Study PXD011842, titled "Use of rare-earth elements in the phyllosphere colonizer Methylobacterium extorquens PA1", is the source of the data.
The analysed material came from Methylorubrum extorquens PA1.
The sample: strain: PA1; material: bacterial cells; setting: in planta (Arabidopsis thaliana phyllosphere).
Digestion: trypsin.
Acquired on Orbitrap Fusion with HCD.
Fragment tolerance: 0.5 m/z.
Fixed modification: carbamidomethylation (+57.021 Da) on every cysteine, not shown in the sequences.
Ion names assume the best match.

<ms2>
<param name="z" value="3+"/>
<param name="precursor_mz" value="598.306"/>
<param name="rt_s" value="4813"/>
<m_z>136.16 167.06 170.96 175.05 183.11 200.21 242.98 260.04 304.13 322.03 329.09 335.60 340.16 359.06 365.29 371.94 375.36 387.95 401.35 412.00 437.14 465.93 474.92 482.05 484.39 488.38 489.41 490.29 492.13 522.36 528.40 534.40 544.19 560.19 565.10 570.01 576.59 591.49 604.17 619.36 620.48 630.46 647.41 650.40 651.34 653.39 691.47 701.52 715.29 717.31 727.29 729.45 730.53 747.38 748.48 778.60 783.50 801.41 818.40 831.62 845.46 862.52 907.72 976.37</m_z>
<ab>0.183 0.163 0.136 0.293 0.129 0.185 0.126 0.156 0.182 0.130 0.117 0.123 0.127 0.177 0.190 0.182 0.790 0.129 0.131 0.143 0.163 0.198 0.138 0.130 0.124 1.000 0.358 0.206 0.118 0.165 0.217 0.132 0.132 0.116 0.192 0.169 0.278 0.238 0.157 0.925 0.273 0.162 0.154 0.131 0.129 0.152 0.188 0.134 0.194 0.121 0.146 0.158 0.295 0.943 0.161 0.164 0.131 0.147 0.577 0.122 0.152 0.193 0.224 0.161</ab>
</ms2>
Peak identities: 136.16 (immonium Y), 175.05 (y1), 304.13 (y2), 375.36 (y3), 484.39 (b5), 488.38 (y4 or b10 2+), 619.36 (y5), 620.48 (y5 13C), 647.41 (b6), 653.39 (b13 2+), 747.38 (y6), 818.40 (y7), 862.52 (b9)
Putative peptide: GAIQNYTGGLAQMLAER
ID confidence: almost certain, 99%
Lower-ranked matches: none found
Calculated monoisotopic mass: 1791.8938 Da | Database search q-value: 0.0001 | Observed mass: 1791.896 Da